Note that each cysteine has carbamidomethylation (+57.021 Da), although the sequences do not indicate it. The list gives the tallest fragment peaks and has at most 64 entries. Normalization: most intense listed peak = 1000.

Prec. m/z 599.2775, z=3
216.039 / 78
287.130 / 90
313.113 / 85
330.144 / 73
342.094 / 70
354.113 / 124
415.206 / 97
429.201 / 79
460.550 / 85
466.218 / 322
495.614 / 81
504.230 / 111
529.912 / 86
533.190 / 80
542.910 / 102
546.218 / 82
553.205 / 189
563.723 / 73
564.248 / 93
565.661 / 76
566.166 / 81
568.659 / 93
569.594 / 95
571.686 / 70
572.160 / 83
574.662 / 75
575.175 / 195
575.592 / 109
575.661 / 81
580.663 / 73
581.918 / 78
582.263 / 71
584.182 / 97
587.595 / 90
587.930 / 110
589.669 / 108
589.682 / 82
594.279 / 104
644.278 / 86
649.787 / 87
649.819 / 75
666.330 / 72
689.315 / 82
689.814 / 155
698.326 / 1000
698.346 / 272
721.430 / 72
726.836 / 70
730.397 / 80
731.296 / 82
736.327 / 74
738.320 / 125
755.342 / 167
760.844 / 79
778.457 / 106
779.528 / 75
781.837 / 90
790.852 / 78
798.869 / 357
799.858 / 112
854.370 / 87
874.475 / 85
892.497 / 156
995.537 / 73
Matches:
1. AQSNPY[+79.9663]YNGPHLNLK (prob. 50%)
2. AQSNPYY[+79.9663]NGPHLNLK (prob. 40%)
Same sequence; the site is what is uncertain.
Protein: LIM domain only protein 7 (LMO7, Q8WWI1)
Residues: 180-194
Species: Homo sapiens
Matched peaks under the best match: 216.039 imm. Y(ph) | 287.130 b3 | 575.592 y14 3+ | 689.814 y11-NH3 2+ | 698.326 y11 2+ | 721.430 y6 | 755.342 y12 2+ | 778.457 y7 | 798.869 y13 2+ | 854.370 y14-NH3 2+ | 892.497 y8

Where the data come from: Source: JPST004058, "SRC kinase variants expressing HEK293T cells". Sample: Homo sapiens. Conditions of this sample: strain: HEK293T; material: cell lysate; extract: TiO2 phosphopeptide enrichment. Protease for the digest: trypsin.